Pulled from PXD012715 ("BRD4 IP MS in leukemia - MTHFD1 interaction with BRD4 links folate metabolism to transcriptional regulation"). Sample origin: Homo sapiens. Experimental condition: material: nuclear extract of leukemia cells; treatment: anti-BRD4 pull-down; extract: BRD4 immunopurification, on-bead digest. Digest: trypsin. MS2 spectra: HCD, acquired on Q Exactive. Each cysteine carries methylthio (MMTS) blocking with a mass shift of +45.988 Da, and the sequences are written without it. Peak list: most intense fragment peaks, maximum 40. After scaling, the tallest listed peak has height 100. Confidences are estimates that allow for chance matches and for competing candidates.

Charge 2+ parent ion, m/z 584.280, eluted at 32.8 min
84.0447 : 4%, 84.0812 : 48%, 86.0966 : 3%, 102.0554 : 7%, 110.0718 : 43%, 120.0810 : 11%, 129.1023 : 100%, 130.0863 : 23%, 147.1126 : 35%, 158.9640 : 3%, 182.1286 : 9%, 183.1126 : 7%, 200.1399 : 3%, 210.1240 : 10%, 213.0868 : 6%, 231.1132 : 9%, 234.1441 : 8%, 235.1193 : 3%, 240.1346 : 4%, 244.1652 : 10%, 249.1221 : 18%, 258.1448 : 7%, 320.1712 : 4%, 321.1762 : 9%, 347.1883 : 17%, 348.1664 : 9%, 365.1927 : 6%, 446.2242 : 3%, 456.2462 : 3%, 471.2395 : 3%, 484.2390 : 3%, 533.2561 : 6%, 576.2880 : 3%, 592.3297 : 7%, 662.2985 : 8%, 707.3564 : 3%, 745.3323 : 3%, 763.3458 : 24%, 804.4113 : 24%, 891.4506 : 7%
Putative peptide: EFKTEADAEK
Probability correct: 99%
Chemical formula: C50H78N12O20
Matched intensity: 61%
Bonds covered: 6 of 9
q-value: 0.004
Fragment assignments: 147.1126 = y1, 347.1883 = y3, 533.2561 = y5, 662.2985 = y6, 763.3458 = y7, 446.2242 = y8(2+), 129.1023 = y1-H2O, 130.0863 = y1-NH3, 258.1448 = y2-H2O, 745.3323 = y7-H2O, 102.0554 = a1, 249.1221 = a2, 84.0447 = immonium E-H2O, 84.0812 = immonium K-NH3, 120.0810 = immonium F